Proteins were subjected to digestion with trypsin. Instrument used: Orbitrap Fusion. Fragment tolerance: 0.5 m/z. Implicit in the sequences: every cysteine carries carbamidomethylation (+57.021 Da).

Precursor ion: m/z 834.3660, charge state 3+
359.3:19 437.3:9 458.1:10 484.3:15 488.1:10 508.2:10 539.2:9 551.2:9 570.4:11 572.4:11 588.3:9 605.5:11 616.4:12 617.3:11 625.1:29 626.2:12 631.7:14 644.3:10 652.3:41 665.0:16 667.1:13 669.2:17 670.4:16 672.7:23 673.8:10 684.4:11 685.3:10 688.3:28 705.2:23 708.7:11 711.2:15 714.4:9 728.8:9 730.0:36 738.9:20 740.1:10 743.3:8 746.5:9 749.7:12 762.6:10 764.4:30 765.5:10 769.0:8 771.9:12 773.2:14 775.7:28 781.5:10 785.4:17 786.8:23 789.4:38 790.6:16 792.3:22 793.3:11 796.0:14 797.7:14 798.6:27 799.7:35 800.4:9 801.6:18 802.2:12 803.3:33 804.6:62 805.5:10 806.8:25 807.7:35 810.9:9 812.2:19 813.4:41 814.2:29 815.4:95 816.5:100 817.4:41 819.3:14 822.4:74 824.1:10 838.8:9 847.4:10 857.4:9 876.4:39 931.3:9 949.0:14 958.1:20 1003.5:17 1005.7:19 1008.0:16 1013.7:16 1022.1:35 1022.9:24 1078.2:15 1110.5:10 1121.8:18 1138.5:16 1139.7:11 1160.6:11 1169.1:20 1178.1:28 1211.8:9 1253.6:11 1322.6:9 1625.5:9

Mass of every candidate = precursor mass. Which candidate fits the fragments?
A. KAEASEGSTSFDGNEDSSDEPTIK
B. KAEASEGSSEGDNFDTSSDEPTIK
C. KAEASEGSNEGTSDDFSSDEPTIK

The answer is C.

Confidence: firm
Fragment annotation: y(4) 458.1; b(6) 616.4; b(13)^2 625.1; y(6)-18 684.4; b(8)-17 743.3; y(7) 789.4; y(7) iso1 790.6; b(16)-18^2 804.6; b(16)^2 813.4; y(8) 876.4; b(19)^2 958.1; b(10) 1003.5; y(19)^2 1008.0; b(20)^2 1022.1; b(22)^2 1121.8; y(10) 1138.5; y(10) iso1 1139.7; b(23)^2 or y(23)-18^2 1178.1; y(11) 1253.6; b(16) 1625.5